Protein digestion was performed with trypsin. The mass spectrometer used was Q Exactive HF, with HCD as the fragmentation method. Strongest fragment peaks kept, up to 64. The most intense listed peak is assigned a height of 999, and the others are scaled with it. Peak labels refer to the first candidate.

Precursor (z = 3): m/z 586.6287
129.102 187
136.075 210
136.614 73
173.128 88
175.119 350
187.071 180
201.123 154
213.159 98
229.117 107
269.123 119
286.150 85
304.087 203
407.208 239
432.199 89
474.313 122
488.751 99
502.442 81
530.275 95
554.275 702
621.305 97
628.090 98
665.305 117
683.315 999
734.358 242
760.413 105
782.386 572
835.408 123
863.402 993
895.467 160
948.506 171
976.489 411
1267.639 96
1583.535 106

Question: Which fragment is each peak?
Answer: 175.119 [y1]; 407.208 [y3]; 554.275 [y4]; 683.315 [y5]; 782.386 [y6]; 895.467 [y7]; 286.150 [b2]; 530.275 [b4]; 734.358 [b6]; 863.402 [b7]; 432.199 [b7^2+]; 976.489 [b8]; 488.751 [b8^2+]; 665.305 [y5-H2O]; 269.123 [b2-NH3]; 835.408 [a7]; 187.071 [internal GE]; 201.123 [internal VE-CO]; 213.159 [internal LV]; 229.117 [internal VE]

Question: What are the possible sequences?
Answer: ERPFFGELVEFMTR (99%)

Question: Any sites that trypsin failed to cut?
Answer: Zero missed sites.

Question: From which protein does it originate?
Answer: Nucleoside diphosphate kinase (ndk, A0ABY0UJC4, Maribacter dokdonensis), residues 56 to 69 (other genes whose proteins hold it: 1).